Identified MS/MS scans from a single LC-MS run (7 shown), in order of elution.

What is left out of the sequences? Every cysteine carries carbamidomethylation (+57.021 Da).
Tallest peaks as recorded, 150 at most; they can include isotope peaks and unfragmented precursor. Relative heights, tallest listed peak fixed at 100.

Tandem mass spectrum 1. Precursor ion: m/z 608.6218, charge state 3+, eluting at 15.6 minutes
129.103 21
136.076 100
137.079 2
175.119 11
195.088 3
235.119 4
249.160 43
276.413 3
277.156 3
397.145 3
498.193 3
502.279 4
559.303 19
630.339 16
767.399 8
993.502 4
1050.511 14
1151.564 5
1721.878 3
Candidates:
  YLDSGHTGPEHAGPVMR	firm, 99%
Matched intensity: 87%
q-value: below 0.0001
Ion assignments: 136.08 Imm-Y, 137.08 Imm-Y isotope, 175.12 y1, 195.09 internal GH, 249.16 a2, 277.16 b2, 397.15 internal DSGH, 502.28 y4, 559.30 y5, 630.34 y6, 767.40 y7, 993.50 y9, 1050.51 y10, 1151.56 y11

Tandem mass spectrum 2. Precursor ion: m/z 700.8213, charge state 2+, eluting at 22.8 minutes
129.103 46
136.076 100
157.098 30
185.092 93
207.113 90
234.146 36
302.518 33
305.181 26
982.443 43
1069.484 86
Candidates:
  AYPSGGGDYEVASK	good, 90%
Matched intensity: 94%
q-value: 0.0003
Ion assignments: 129.10 y1-18, 136.08 Imm-Y, 157.10 internal PS-28, 185.09 internal PS, 207.11 a2, 234.15 y2, 305.18 y3, 982.44 y10, 1069.48 y11

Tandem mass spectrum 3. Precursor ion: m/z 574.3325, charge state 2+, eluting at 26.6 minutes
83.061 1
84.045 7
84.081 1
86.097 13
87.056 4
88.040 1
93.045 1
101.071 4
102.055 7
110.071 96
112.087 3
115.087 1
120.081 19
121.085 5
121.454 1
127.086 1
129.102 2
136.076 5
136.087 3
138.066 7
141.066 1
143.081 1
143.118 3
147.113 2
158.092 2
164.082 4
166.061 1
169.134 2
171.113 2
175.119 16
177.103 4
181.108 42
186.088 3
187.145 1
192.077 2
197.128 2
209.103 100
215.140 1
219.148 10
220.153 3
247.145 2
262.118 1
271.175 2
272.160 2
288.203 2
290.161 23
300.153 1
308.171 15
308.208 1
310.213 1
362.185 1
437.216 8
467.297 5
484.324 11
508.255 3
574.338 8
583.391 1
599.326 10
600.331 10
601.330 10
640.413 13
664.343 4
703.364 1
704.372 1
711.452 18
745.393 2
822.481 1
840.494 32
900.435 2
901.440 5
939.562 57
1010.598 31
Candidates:
  HAVEAGVPVLR	firm, 99%
Matched intensity: 78%
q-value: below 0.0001
Ion assignments: 84.05 Imm-E-18, 86.10 Imm-L/I, 102.06 Imm-E, 110.07 Imm-H, 112.09 Imm-R-17, 143.12 internal AV-28, 158.09 y1-17, 169.13 internal VP-28, 171.11 internal AV, 175.12 y1, 181.11 a2, 197.13 internal VP, 209.10 b2, 271.18 y2-17, 288.20 y2, 290.16 b3-18, 300.15 internal AVE, 308.17 b3, 310.21 internal PVL, 437.22 b4, 467.30 y4-17, 484.32 y4, 508.26 b5, 583.39 y5, 640.41 y6, 664.34 b7, 711.45 y7, 822.48 y8-18, 840.49 y8, 939.56 y9, 1010.60 y10

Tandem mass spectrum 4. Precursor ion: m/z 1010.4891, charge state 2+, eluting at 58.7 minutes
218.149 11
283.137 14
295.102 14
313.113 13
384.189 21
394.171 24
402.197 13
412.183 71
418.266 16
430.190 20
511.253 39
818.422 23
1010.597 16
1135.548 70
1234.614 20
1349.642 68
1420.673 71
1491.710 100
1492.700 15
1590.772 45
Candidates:
  EGGSVVAADVSTEGLDDTVAK	good, 90%
Matched intensity: 85%
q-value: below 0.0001
Ion assignments: 218.15 y2, 313.11 b4-18, 402.20 a5, 412.18 b5-18, 418.27 y4, 430.19 b5, 511.25 b6-18, 818.42 y8, 1135.55 y11, 1234.61 y12, 1349.64 y13, 1420.67 y14, 1491.71 y15, 1590.77 y16

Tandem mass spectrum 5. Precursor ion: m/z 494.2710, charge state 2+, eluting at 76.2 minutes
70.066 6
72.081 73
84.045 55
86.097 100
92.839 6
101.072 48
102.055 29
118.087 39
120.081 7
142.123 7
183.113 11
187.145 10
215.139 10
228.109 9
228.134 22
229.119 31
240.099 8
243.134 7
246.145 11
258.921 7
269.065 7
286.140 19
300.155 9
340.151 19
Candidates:
  LTVGELEQV	good, 90%
Matched intensity: 84%
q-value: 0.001
Ion assignments: 72.08 Imm-V, 84.05 Imm-E-18, 86.10 Imm-L/I, 101.07 Imm-Q, 102.06 Imm-E, 118.09 y1, 187.15 a2, 215.14 b2, 228.13 y2-18, 229.12 y2-17, 243.13 internal EL, 246.15 y2, 286.14 internal VGE, 300.16 internal GEL

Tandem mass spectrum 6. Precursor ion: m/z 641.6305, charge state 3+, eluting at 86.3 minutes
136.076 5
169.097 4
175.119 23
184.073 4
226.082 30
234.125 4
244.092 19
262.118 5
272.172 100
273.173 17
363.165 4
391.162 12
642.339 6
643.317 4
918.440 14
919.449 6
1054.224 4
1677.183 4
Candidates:
  [+42.0106]-SNFAFNNPAFQQQDPR	good, 90%
Matched intensity: 92%
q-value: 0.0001
Ion assignments: 169.10 internal PA, 175.12 y1, 226.08 b2-18, 234.13 internal NF-28, 244.09 b2, 262.12 internal NF, 272.17 y2, 273.17 y2 isotope, 363.17 a3, 391.16 b3, 643.32 y5, 918.44 y7, 919.45 y7 isotope

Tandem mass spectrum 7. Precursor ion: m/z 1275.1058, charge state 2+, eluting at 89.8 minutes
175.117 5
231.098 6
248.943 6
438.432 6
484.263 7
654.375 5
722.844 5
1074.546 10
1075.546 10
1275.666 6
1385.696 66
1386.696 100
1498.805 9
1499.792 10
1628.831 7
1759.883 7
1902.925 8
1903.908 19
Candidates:
  TETDSLGSMEIPVDAYWGIHTAR	good, 90%
Matched intensity: 77%
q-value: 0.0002
Ion assignments: 175.12 y1, 231.10 b2, 484.26 y4, 654.38 y6, 1074.55 y9, 1075.55 y9 isotope, 1385.70 y12, 1386.70 y12 isotope, 1498.81 y13, 1902.93 y17

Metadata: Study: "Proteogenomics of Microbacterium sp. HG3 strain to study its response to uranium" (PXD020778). Sampled organism(s): Microbacterium sp. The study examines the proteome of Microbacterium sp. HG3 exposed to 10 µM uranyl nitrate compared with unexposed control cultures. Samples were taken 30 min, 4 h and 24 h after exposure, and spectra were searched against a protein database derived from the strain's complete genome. Sample conditions: strain: HG3. The proteins underwent trypsin digestion. Measurements were performed with Q Exactive HF as the instrument.